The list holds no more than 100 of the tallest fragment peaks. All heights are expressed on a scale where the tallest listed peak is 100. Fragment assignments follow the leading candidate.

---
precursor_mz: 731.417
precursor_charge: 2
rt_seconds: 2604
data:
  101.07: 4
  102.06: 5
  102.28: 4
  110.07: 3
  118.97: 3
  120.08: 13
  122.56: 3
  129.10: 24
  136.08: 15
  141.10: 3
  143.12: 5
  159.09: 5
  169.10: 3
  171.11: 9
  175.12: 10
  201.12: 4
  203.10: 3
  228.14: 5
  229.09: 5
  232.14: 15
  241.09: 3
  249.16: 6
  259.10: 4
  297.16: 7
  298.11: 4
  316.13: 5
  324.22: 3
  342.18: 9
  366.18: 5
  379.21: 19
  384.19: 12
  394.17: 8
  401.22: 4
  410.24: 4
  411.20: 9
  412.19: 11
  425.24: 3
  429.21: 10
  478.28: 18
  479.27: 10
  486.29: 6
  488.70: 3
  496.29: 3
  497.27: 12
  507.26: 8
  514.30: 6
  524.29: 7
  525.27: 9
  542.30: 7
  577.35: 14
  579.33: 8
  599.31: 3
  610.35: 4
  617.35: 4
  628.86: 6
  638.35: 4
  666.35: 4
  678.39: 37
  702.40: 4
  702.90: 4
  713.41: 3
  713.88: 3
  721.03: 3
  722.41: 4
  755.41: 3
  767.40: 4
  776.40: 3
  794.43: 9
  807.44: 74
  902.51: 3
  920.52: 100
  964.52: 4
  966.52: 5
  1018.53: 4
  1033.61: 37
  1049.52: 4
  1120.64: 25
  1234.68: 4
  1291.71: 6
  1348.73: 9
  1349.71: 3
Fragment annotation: y1 = 175.12 | y2 = 232.14 | y3 = 379.21 | y4 = 478.28 | y5 = 577.35 | y6 = 678.39 | y7 = 807.44 | y8 = 920.52 | y9 = 1033.61 | y10 = 1120.64 | y11 = 1234.68 | y12 = 1291.71 | y13 = 1348.73 | b2 = 171.11 | b3 = 228.14 | b4 = 342.18 | b5 = 429.21 | b6 = 542.30 | y8-H2O = 902.51 | y13-NH3 2+ = 666.35 | b5-H2O = 411.20 | b5-NH3 = 412.19 | b6-H2O = 524.29 | b6-NH3 = 525.27 | b7-NH3 = 638.35 | b8-NH3 = 767.40 | b10-H2O = 966.52 | a2 = 143.12 | a5 = 401.22 | a6 = 514.30 | precursor-H2O 2+ = 722.41 | internal-SL = 201.12 | internal-GGN = 229.09 | internal-GNS-H2O = 241.09 | internal-GNS = 259.10 | internal-GGNS = 316.13 | imm. E = 102.06 | imm. F = 120.08
Candidates:
- LGGNSLLETVVFGR | 90%
Mods: none
Calculated monoisotopic mass: 1460.7987 Da
Explained intensity: 69%
Bonds covered: 13 of 13
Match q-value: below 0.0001
Residues the ladder does not order: none

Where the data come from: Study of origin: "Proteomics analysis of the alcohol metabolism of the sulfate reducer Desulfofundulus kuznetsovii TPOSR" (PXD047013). organism=Desulfofundulus sp. TPOSR. Recorded for this sample: strain: TPOSR (DSM 110707); genome: GCF_011393055.1; material: cells; treatment: lactate (20 mM) as electron donor; time: mid-exponential phase. Proteolysis: trypsin. Instrument and fragmentation method: Orbitrap Exploris 480, HCD.